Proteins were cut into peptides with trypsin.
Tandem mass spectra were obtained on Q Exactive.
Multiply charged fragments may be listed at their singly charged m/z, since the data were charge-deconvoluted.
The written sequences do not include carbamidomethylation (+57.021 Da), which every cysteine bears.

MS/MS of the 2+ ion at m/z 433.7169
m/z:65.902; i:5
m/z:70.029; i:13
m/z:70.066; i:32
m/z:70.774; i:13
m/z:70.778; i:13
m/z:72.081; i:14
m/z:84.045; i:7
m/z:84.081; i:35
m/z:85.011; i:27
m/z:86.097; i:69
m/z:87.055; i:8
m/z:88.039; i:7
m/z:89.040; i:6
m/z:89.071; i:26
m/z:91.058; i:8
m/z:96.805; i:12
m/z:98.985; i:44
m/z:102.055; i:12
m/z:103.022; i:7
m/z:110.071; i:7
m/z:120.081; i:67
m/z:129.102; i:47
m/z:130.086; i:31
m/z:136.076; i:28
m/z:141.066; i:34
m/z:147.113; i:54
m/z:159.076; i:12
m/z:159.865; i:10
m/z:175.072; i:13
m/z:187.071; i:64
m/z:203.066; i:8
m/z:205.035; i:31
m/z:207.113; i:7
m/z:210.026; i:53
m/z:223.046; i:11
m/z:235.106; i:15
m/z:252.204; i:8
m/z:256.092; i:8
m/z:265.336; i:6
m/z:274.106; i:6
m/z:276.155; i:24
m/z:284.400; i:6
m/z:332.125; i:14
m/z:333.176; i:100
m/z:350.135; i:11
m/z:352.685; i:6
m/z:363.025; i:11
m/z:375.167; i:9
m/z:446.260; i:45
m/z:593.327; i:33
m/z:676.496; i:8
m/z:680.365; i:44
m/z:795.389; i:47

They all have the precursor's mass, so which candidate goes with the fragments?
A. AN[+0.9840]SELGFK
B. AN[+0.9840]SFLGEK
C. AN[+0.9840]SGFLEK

Best fit: B
Matched b and y ions per candidate: 6 for A, 9 for B and 7 for C.

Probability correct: 99%
Explained peaks: 84.045 imm(E-H2O) | 84.081 imm(K-NH3) | 86.097 imm(L/I) | 102.055 imm(E) | 120.081 imm(F) | 129.102 y1-H2O | 130.086 y1-NH3 | 147.113 y1 | 159.076 a2 | 175.072 int N[+0.9840]S-CO | 187.071 b2 | 203.066 int N[+0.9840]S | 207.113 int SF-CO | 235.106 int SF | 256.092 b3-H2O | 274.106 b3 | 276.155 y2 | 332.125 int N[+0.9840]SF-H2O | 333.176 y3 | 350.135 int N[+0.9840]SF | 446.260 y4 | 593.327 y5 | 680.365 y6 | 795.389 y7